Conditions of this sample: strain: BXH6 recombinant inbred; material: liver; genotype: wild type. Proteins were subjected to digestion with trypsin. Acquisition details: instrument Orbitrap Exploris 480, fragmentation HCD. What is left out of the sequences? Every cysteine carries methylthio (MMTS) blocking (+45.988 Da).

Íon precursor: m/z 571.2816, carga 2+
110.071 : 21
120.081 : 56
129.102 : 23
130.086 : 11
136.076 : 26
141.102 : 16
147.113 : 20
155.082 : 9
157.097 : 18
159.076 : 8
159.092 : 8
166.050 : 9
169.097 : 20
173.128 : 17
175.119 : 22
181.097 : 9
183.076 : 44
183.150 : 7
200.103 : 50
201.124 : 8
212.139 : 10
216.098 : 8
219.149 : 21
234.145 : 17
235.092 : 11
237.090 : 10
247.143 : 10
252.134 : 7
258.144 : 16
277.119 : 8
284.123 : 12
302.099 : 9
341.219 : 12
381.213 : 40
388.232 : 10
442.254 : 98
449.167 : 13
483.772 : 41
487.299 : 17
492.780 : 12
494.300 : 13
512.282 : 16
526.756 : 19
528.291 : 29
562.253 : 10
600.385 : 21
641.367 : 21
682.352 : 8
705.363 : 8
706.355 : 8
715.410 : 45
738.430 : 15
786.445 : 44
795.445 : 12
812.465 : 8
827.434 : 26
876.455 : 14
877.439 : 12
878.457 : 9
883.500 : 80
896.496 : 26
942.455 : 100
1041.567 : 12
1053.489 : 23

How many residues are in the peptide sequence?
Number of residues: 10.

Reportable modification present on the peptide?
No, none.

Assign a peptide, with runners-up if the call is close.
AQDGEFIFSK (0.99)

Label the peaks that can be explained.
942.46 is y8, 120.08 is immonium F, 200.10 is b2, 183.08 is b2-NH3, 381.21 is y3, 827.43 is y7, 1053.49 is y9-NH3, 129.10 is y1-H2O, 641.37 is y5, 147.11 is y1, 526.76 is y9-H2O++, 234.15 is y2, 449.17 is int. DGEF, 494.30 is y4, 130.09 is y1-NH3, 302.10 is int. DGE